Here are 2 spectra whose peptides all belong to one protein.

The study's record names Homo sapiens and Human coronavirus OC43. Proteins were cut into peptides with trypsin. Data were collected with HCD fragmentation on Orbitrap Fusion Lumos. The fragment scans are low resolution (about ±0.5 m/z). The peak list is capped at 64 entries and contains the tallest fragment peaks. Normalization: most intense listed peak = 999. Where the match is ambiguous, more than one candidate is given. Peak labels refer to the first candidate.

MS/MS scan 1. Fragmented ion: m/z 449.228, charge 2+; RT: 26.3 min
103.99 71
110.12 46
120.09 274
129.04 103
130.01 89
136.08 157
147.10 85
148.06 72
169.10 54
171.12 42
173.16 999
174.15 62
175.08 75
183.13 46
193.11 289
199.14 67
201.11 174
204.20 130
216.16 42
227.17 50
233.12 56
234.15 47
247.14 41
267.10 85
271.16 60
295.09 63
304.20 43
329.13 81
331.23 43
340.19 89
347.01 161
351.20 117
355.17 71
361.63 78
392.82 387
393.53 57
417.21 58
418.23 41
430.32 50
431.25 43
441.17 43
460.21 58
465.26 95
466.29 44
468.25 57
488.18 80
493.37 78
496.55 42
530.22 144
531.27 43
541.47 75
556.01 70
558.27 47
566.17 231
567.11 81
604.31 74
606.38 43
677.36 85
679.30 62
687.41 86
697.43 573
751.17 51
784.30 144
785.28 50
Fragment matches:
y1 +K 147.10
y2 +G 204.20
y3 +F 351.20
y4 +N 465.26
y4^2 233.12
y5 +T 566.17
y6 +M 697.43
b2 +SL 201.11
y1-18 129.04
y6-18 679.30
y6-18^2 340.19
b2-18 183.13
b5-17 530.22
b6-17 677.36
a2 173.16
a3 304.20
imm M 103.99
imm F 120.09
b5-17+i 531.27
y5+i 567.11
Sequence: SLMTNFGK
Certainty: 99%
Alternative assignments: none

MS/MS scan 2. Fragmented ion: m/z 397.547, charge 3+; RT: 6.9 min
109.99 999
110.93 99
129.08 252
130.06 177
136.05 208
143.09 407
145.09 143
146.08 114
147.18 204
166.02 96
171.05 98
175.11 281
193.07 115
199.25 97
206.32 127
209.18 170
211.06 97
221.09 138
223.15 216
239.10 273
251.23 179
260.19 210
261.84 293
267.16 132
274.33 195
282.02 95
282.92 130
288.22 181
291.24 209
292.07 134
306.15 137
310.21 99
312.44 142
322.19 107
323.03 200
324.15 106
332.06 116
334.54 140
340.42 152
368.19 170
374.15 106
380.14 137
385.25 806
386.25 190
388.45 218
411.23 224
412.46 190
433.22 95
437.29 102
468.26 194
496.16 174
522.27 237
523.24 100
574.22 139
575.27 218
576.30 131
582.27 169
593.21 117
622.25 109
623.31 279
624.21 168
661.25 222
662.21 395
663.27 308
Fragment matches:
y1 +K 147.18
y2 +L 260.19
y4 +AH 468.26
y5 +N 582.27
b3 +ATH 310.21
b5 +EG 496.16
a2 145.09
imm H 109.99
Sequence: ATHEGLNAHLK
Certainty: 98%
Alternative assignments: none

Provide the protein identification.
1-phosphatidylinositol 4,5-bisphosphate phosphodiesterase eta-1 (PLCH1, Q4KWH8, Homo sapiens).